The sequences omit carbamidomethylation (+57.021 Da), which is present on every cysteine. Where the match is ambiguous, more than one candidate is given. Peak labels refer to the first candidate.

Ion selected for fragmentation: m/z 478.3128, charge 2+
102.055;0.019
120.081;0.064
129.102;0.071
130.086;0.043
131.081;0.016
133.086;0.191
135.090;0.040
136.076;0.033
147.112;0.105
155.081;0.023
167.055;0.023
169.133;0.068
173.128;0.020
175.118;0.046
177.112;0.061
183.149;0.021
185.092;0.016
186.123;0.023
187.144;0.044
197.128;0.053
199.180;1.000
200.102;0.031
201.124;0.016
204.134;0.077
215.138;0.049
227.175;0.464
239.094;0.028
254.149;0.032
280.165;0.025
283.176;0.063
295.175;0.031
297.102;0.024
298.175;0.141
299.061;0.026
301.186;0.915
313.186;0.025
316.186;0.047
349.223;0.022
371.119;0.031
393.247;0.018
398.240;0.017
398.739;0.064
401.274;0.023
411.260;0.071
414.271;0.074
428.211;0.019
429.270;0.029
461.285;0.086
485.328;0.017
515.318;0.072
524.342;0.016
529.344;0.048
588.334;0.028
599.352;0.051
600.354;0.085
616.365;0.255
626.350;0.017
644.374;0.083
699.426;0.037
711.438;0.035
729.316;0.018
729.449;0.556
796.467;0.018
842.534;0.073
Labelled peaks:
147.112: y1
204.134: y2
301.186: y3
414.271: y4
515.318: y5
616.365: y6
729.449: y7
842.534: y8
227.175: b2
129.102: y1-H2O
130.086: y1-NH3
186.123: y2-H2O
283.176: y3-H2O
711.438: y7-H2O
524.342: b5-H2O
199.180: a2
155.081: PG internal
187.144: IT-CO internal
197.128: IT-H2O internal
215.138: IT internal
298.175: ITT-H2O internal
316.186: ITT internal
429.270: IITT internal
Peptide call: IIITTLPGK
ID confidence: 0.99
Alternatives: none
Modified residues: none
Theoretical neutral mass: 954.6114 Da
Mass error: -0.3 ppm
Matched intensity: 72%
Precursor neutral mass: 954.611 Da

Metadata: Sample from Marchantia polymorpha. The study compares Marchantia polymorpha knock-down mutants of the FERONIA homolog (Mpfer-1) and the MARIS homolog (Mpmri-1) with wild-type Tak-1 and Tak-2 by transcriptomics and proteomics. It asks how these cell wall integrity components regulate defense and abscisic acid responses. The sample: run type: fraction series; material: thallus with rhizoids; pooled conditions: Tak-1, Tak-2, Mpfer-1, Mpmri-1; extract: strong cation exchange fractionation; fraction: SCX fraction 5. The peptides result from digestion with trypsin. Setup: Q Exactive Plus, HCD.